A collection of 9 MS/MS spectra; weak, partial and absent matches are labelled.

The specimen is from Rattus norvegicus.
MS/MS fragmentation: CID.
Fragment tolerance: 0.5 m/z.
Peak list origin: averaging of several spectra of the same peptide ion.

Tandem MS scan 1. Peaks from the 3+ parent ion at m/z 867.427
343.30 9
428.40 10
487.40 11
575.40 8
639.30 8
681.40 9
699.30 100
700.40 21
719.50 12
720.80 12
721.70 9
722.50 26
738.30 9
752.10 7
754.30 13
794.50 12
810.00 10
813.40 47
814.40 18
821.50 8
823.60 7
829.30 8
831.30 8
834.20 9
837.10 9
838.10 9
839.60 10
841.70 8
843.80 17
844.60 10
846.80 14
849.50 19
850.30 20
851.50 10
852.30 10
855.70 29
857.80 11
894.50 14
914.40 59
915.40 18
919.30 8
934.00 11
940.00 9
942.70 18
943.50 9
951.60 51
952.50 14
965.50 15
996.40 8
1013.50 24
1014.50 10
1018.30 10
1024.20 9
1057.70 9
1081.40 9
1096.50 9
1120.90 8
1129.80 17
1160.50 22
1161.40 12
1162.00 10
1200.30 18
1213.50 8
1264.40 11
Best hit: FFKPAMPFDLM(ox)VFVTNPDGSPAR
Estimated confidence: likely, 80%
Close rivals: FFKPAM(ox)PFDLMVFVTNPDGSPAR [unlikely, 10%]
Localization is not certain.
Protein's organism: Rattus norvegicus
Assignments (first sequence):
343.30 9 y3
428.40 10 ?
487.40 11 ?
575.40 8 ?
639.30 8 ?
681.40 9 ?
699.30 100 y7
700.40 21 y7 isotope
719.50 12 ?
720.80 12 b12^2+
721.70 9 ?
722.50 26 b6
738.30 9 ?
752.10 7 y14-NH3^2+
754.30 13 ?
794.50 12 b13^2+
810.00 10 ?
813.40 47 y8
814.40 18 y8 isotope
821.50 8 ?
823.60 7 ?
829.30 8 ?
831.30 8 ?
834.20 9 ?
837.10 9 ?
838.10 9 ?
839.60 10 ?
841.70 8 ?
843.80 17 ?
844.60 10 ?
846.80 14 ?
849.50 19 ?
850.30 20 ?
851.50 10 ?
852.30 10 ?
855.70 29 ?
857.80 11 ?
894.50 14 b15^2+
914.40 59 y9
915.40 18 y9 isotope
919.30 8 ?
934.00 11 ?
940.00 9 y17^2+
942.70 18 ?
943.50 9 ?
951.60 51 b16^2+
952.50 14 ?
965.50 15 ?
996.40 8 ?
1013.50 24 y10
1014.50 10 y10 isotope
1018.30 10 ?
1024.20 9 ?
1057.70 9 b18^2+
1081.40 9 ?
1096.50 9 ?
1120.90 8 ?
1129.80 17 b20^2+
1160.50 22 y11
1161.40 12 y11 isotope
1162.00 10 ?
1200.30 18 ?
1213.50 8 b22^2+
1264.40 11 ?

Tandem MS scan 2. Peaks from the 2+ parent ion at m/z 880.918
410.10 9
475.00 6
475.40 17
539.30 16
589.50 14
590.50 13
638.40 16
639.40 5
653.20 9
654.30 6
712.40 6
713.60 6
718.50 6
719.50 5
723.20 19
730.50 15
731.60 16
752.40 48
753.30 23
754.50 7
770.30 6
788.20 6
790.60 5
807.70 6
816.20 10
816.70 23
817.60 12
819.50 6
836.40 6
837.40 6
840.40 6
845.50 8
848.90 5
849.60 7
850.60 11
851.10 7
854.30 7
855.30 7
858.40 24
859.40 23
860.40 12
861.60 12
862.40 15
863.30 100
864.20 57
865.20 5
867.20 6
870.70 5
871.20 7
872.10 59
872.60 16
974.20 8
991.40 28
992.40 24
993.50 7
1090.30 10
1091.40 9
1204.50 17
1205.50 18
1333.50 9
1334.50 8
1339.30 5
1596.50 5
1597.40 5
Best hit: EGLQENVDGTENAKEK
Estimated confidence: confident, 99%
Modifications: none; Calculated monoisotopic mass: 1759.8224 Da; Share of listed intensity explained: 36%; Protein's organism: Rattus norvegicus
Assignments:
410.10 9 b4-H2O
475.00 6 ?
475.40 17 y4
539.30 16 b5-H2O
589.50 14 y5
590.50 13 ?
638.40 16 ?
639.40 5 ?
653.20 9 b6-H2O
654.30 6 ?
712.40 6 ?
713.60 6 ?
718.50 6 y6
719.50 5 ?
723.20 19 ?
730.50 15 ?
731.60 16 y13^2+
752.40 48 b7-H2O
753.30 23 ?
754.50 7 ?
770.30 6 b7
788.20 6 y14^2+
790.60 5 ?
807.70 6 ?
816.20 10 ?
816.70 23 y15^2+
817.60 12 ?
819.50 6 y7
836.40 6 ?
837.40 6 ?
840.40 6 ?
845.50 8 ?
848.90 5 ?
849.60 7 ?
850.60 11 ?
851.10 7 ?
854.30 7 ?
855.30 7 ?
858.40 24 y8-H2O
859.40 23 ?
860.40 12 ?
861.60 12 ?
862.40 15 ?
863.30 100 ?
864.20 57 ?
865.20 5 ?
867.20 6 ?
870.70 5 ?
871.20 7 ?
872.10 59 precursor-H2O^2+
872.60 16 ?
974.20 8 ?
991.40 28 y9
992.40 24 ?
993.50 7 ?
1090.30 10 ?
1091.40 9 ?
1204.50 17 y11
1205.50 18 ?
1333.50 9 y12
1334.50 8 y12 isotope
1339.30 5 ?
1596.50 5 ?
1597.40 5 ?

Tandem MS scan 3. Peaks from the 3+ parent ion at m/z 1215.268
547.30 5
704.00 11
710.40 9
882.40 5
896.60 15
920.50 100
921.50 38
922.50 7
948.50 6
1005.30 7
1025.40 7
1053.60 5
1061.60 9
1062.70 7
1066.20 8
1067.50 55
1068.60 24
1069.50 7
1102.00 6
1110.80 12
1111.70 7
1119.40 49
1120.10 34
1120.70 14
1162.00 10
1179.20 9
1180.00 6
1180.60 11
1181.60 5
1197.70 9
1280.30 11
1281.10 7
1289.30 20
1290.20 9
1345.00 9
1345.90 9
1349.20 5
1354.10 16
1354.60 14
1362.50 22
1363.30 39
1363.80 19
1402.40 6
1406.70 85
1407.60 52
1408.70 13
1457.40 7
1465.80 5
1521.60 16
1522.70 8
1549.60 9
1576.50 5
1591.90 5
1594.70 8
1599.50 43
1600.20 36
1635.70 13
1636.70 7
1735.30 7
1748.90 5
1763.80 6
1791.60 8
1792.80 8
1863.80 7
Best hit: ELGFPGIQIGSHINMWDLNDPELFPIYTAAER
Estimated confidence: confident, 99%
Modifications: none; Calculated monoisotopic mass: 3642.7817 Da; Share of listed intensity explained: 69%; Protein's organism: Rattus norvegicus
Assignments:
547.30 5 y5
704.00 11 y12^2+
710.40 9 y6
882.40 5 ?
896.60 15 ?
920.50 100 y8
921.50 38 y8 isotope
922.50 7 ?
948.50 6 b17^2+
1005.30 7 ?
1025.40 7 y17^2+
1053.60 5 ?
1061.60 9 ?
1062.70 7 ?
1066.20 8 ?
1067.50 55 y9
1068.60 24 y9 isotope
1069.50 7 ?
1102.00 6 ?
1110.80 12 b20-H2O^2+ or b20-NH3^2+
1111.70 7 ?
1119.40 49 b20^2+
1120.10 34 ?
1120.70 14 ?
1162.00 10 ?
1179.20 9 ?
1180.00 6 ?
1180.60 11 y10
1181.60 5 y10 isotope
1197.70 9 ?
1280.30 11 b23-H2O^2+
1281.10 7 ?
1289.30 20 b23^2+
1290.20 9 ?
1345.00 9 y23^2+
1345.90 9 ?
1349.20 5 ?
1354.10 16 b24-NH3^2+ or b24-H2O^2+
1354.60 14 ?
1362.50 22 b24^2+
1363.30 39 ?
1363.80 19 ?
1402.40 6 ?
1406.70 85 y12
1407.60 52 y12 isotope
1408.70 13 ?
1457.40 7 ?
1465.80 5 y25^2+
1521.60 16 y13
1522.70 8 y13 isotope
1549.60 9 b27^2+
1576.50 5 ?
1591.90 5 ?
1594.70 8 b15
1599.50 43 y28^2+
1600.20 36 b28^2+
1635.70 13 y14
1636.70 7 y14 isotope
1735.30 7 b31^2+
1748.90 5 ?
1763.80 6 b16-NH3
1791.60 8 ?
1792.80 8 ?
1863.80 7 y16

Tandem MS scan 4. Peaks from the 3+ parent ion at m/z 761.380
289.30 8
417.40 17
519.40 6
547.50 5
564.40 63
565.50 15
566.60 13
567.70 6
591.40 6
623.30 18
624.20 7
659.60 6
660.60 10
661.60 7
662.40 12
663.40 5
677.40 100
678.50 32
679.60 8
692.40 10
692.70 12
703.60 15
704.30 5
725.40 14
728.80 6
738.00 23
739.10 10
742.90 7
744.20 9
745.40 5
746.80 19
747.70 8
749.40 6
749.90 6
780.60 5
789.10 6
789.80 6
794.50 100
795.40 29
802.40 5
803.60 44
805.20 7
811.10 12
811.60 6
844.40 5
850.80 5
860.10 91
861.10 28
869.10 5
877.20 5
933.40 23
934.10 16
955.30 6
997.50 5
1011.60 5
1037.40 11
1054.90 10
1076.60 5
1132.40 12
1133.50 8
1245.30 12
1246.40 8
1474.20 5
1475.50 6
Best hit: FIIGC(cam)APC(cam)NVIC(cam)SIIFQNR
Estimated confidence: possible, 50%
Close rivals: FILGC(cam)APC(cam)NVIC(cam)SIIFQNR [possible, 50%]
Mass alone cannot separate the I and L versions.
Assignments (first sequence):
289.30 8 y2
417.40 17 y3
519.40 6 y8^2+
547.50 5 ?
564.40 63 y4
565.50 15 y4 isotope
566.60 13 ?
567.70 6 ?
591.40 6 b5
623.30 18 b11^2+
624.20 7 ?
659.60 6 ?
660.60 10 ?
661.60 7 ?
662.40 12 b6
663.40 5 b6 isotope
677.40 100 y5
678.50 32 y5 isotope
679.60 8 ?
692.40 10 ?
692.70 12 ?
703.60 15 b12^2+
704.30 5 ?
725.40 14 ?
728.80 6 ?
738.00 23 b13-H2O^2+
739.10 10 ?
742.90 7 ?
744.20 9 ?
745.40 5 ?
746.80 19 b13^2+
747.70 8 ?
749.40 6 ?
749.90 6 ?
780.60 5 ?
789.10 6 ?
789.80 6 ?
794.50 100 b14-H2O^2+
795.40 29 ?
802.40 5 ?
803.60 44 b14^2+
805.20 7 ?
811.10 12 y13^2+
811.60 6 ?
844.40 5 ?
850.80 5 ?
860.10 91 b15^2+
861.10 28 ?
869.10 5 ?
877.20 5 ?
933.40 23 b16^2+
934.10 16 ?
955.30 6 y16^2+
997.50 5 b17^2+
1011.60 5 y17^2+
1037.40 11 y8
1054.90 10 b18^2+
1076.60 5 ?
1132.40 12 b10
1133.50 8 b10 isotope
1245.30 12 ?
1246.40 8 ?
1474.20 5 ?
1475.50 6 ?

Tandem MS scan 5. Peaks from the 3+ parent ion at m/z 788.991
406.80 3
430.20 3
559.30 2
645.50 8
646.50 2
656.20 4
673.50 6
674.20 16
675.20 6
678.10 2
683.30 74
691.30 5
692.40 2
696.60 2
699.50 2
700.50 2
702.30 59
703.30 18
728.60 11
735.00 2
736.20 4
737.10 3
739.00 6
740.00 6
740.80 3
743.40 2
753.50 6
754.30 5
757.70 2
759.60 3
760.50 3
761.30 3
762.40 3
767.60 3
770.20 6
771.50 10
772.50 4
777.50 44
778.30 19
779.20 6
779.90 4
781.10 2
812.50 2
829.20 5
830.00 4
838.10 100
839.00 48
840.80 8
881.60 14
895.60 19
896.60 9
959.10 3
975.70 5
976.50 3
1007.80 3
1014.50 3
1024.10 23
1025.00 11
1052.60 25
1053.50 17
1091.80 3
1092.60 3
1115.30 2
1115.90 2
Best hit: FNGPC(cam)DPC(cam)QGSMSDLNHIC(cam)R
Estimated confidence: confident, 99%
Modifications: carbamidomethylation on C5, carbamidomethylation on C8 and carbamidomethylation on C19; Calculated monoisotopic mass: 2363.9504 Da; Share of listed intensity explained: 56%; Protein's organism: Rattus norvegicus
Assignments:
406.80 3 ?
430.20 3 ?
559.30 2 ?
645.50 8 y11^2+
646.50 2 ?
656.20 4 ?
673.50 6 ?
674.20 16 b6-NH3
675.20 6 b6-NH3 isotope
678.10 2 ?
683.30 74 y17^3+
691.30 5 b6
692.40 2 b6 isotope
696.60 2 ?
699.50 2 ?
700.50 2 ?
702.30 59 y18^3+
703.30 18 ?
728.60 11 ?
735.00 2 ?
736.20 4 ?
737.10 3 ?
739.00 6 ?
740.00 6 ?
740.80 3 ?
743.40 2 ?
753.50 6 ?
754.30 5 ?
757.70 2 ?
759.60 3 ?
760.50 3 ?
761.30 3 ?
762.40 3 ?
767.60 3 ?
770.20 6 ?
771.50 10 ?
772.50 4 ?
777.50 44 b14^2+
778.30 19 ?
779.20 6 ?
779.90 4 ?
781.10 2 ?
812.50 2 y6
829.20 5 ?
830.00 4 ?
838.10 100 y14^2+
839.00 48 ?
840.80 8 ?
881.60 14 ?
895.60 19 y15^2+
896.60 9 ?
959.10 3 ?
975.70 5 ?
976.50 3 ?
1007.80 3 ?
1014.50 3 y8
1024.10 23 y17^2+
1025.00 11 ?
1052.60 25 y18^2+
1053.50 17 ?
1091.80 3 ?
1092.60 3 ?
1115.30 2 ?
1115.90 2 ?

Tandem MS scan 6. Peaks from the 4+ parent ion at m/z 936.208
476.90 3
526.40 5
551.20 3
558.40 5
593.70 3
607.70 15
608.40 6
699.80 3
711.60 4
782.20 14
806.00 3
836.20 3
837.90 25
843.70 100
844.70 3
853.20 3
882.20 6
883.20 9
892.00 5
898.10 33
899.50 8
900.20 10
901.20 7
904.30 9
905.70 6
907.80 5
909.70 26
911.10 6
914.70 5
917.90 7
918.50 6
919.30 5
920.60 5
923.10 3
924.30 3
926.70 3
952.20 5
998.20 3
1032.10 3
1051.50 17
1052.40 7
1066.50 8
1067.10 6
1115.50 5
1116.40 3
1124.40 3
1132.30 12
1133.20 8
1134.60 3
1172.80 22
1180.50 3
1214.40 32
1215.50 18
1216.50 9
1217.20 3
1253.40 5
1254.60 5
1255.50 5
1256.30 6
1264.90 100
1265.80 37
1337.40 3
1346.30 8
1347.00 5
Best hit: ALC(cam)NHDAAVVYPSPDPLETPTGVLDFYGQRPWR
Estimated confidence: probable, 90%
Modifications: carbamidomethylation on C3; Calculated monoisotopic mass: 3740.8046 Da; Share of listed intensity explained: 54%
Assignments:
476.90 3 ?
526.40 5 ?
551.20 3 ?
558.40 5 ?
593.70 3 ?
607.70 15 b11^2+
608.40 6 ?
699.80 3 ?
711.60 4 ?
782.20 14 b7
806.00 3 ?
836.20 3 b8-NH3
837.90 25 ?
843.70 100 y22^3+
844.70 3 ?
853.20 3 b8
882.20 6 ?
883.20 9 ?
892.00 5 ?
898.10 33 y23^3+
899.50 8 ?
900.20 10 ?
901.20 7 ?
904.30 9 ?
905.70 6 ?
907.80 5 ?
909.70 26 ?
911.10 6 ?
914.70 5 ?
917.90 7 ?
918.50 6 ?
919.30 5 ?
920.60 5 ?
923.10 3 ?
924.30 3 ?
926.70 3 ?
952.20 5 ?
998.20 3 ?
1032.10 3 ?
1051.50 17 b10
1052.40 7 b10 isotope
1066.50 8 y18^2+
1067.10 6 ?
1115.50 5 ?
1116.40 3 ?
1124.40 3 ?
1132.30 12 ?
1133.20 8 ?
1134.60 3 ?
1172.80 22 y20^2+
1180.50 3 ?
1214.40 32 b11
1215.50 18 b11 isotope
1216.50 9 ?
1217.20 3 ?
1253.40 5 ?
1254.60 5 ?
1255.50 5 ?
1256.30 6 ?
1264.90 100 y22^2+
1265.80 37 ?
1337.40 3 ?
1346.30 8 y23^2+
1347.00 5 ?

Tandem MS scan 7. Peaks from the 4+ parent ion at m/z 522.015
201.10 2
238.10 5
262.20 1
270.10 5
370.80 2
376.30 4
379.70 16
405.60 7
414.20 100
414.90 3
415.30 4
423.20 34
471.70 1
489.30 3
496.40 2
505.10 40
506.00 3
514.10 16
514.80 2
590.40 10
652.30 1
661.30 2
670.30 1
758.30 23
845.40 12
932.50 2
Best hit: EYVLRPSYNGSFTAPEVR
Estimated confidence: probable, 90%
Modifications: none; Calculated monoisotopic mass: 2084.0327 Da; Share of listed intensity explained: 80%
Assignments:
201.10 2 ?
238.10 5 ?
262.20 1 ?
270.10 5 ?
370.80 2 ?
376.30 4 ?
379.70 16 b6^2+
405.60 7 ?
414.20 100 b7-H2O^2+
414.90 3 ?
415.30 4 ?
423.20 34 b7^2+
471.70 1 ?
489.30 3 ?
496.40 2 ?
505.10 40 b4
506.00 3 b4 isotope
514.10 16 ?
514.80 2 ?
590.40 10 b10^2+
652.30 1 ?
661.30 2 b5
670.30 1 ?
758.30 23 b6
845.40 12 b7
932.50 2 ?

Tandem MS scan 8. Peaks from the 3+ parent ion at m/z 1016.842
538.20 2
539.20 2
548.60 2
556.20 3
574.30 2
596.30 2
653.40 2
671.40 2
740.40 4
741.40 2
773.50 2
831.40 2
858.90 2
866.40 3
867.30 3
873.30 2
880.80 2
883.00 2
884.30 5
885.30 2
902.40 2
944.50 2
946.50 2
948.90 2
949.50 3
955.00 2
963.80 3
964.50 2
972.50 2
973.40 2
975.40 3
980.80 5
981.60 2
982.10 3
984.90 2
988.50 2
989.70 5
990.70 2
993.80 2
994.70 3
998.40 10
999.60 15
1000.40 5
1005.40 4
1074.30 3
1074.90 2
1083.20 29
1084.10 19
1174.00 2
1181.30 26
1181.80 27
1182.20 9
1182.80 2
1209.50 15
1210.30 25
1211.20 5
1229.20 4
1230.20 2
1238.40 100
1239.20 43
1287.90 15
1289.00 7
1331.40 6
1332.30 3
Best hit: ADSNSVGGPVPSSSGILEQGLSPGDSSPPKPK
Estimated confidence: probable, 90%
Modifications: none; Calculated monoisotopic mass: 3047.5047 Da; Share of listed intensity explained: 45%; Protein's organism: Rattus norvegicus
Assignments:
538.20 2 ?
539.20 2 ?
548.60 2 ?
556.20 3 b6-H2O
574.30 2 b6
596.30 2 ?
653.40 2 y6
671.40 2 ?
740.40 4 y7
741.40 2 y7 isotope
773.50 2 ?
831.40 2 ?
858.90 2 ?
866.40 3 ?
867.30 3 ?
873.30 2 ?
880.80 2 ?
883.00 2 ?
884.30 5 b10
885.30 2 b10 isotope
902.40 2 ?
944.50 2 ?
946.50 2 ?
948.90 2 ?
949.50 3 ?
955.00 2 ?
963.80 3 ?
964.50 2 ?
972.50 2 ?
973.40 2 ?
975.40 3 ?
980.80 5 ?
981.60 2 ?
982.10 3 ?
984.90 2 ?
988.50 2 ?
989.70 5 ?
990.70 2 ?
993.80 2 ?
994.70 3 ?
998.40 10 ?
999.60 15 ?
1000.40 5 ?
1005.40 4 ?
1074.30 3 ?
1074.90 2 ?
1083.20 29 y22^2+
1084.10 19 ?
1174.00 2 ?
1181.30 26 y24^2+
1181.80 27 ?
1182.20 9 ?
1182.80 2 ?
1209.50 15 y12 or y25^2+
1210.30 25 ?
1211.20 5 ?
1229.20 4 ?
1230.20 2 ?
1238.40 100 y26^2+
1239.20 43 ?
1287.90 15 y27^2+
1289.00 7 ?
1331.40 6 y28^2+
1332.30 3 ?

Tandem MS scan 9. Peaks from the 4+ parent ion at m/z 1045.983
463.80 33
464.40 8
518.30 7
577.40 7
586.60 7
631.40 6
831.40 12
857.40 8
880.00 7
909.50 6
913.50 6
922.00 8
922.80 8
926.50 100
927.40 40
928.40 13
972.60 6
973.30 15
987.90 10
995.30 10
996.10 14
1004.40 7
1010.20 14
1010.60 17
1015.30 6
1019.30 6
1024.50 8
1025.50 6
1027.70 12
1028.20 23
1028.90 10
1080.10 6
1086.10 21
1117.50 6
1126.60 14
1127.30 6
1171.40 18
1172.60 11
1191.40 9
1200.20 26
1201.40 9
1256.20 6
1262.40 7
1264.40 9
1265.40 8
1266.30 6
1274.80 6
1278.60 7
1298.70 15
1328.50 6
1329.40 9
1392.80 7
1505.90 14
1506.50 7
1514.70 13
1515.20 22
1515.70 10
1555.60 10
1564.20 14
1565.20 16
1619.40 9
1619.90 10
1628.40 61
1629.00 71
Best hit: DPSVLDETASRPGDSDEAFDFFEQQDEVQPPTLGLSNK
Estimated confidence: probable, 90%
Modifications: none; Calculated monoisotopic mass: 4179.9033 Da; Share of listed intensity explained: 50%
Assignments:
463.80 33 y9^2+
464.40 8 ?
518.30 7 y5
577.40 7 ?
586.60 7 b11^2+
631.40 6 y6
831.40 12 ?
857.40 8 b8
880.00 7 ?
909.50 6 y9-NH3
913.50 6 ?
922.00 8 b18^2+
922.80 8 ?
926.50 100 y9
927.40 40 y9 isotope
928.40 13 ?
972.60 6 ?
973.30 15 ?
987.90 10 ?
995.30 10 b19^2+
996.10 14 ?
1004.40 7 ?
1010.20 14 ?
1010.60 17 ?
1015.30 6 b10
1019.30 6 ?
1024.50 8 ?
1025.50 6 ?
1027.70 12 ?
1028.20 23 ?
1028.90 10 ?
1080.10 6 ?
1086.10 21 ?
1117.50 6 b21-H2O^2+
1126.60 14 b21^2+
1127.30 6 ?
1171.40 18 b11
1172.60 11 b11 isotope
1191.40 9 ?
1200.20 26 b22^2+
1201.40 9 ?
1256.20 6 ?
1262.40 7 ?
1264.40 9 b23^2+
1265.40 8 ?
1266.30 6 ?
1274.80 6 ?
1278.60 7 ?
1298.70 15 ?
1328.50 6 b24^2+
1329.40 9 ?
1392.80 7 b25^2+
1505.90 14 y27^2+ or b27-H2O^2+
1506.50 7 ?
1514.70 13 b27^2+
1515.20 22 ?
1515.70 10 ?
1555.60 10 b28-NH3^2+ or b28-H2O^2+
1564.20 14 b28^2+
1565.20 16 ?
1619.40 9 b29-H2O^2+
1619.90 10 ?
1628.40 61 b29^2+
1629.00 71 ?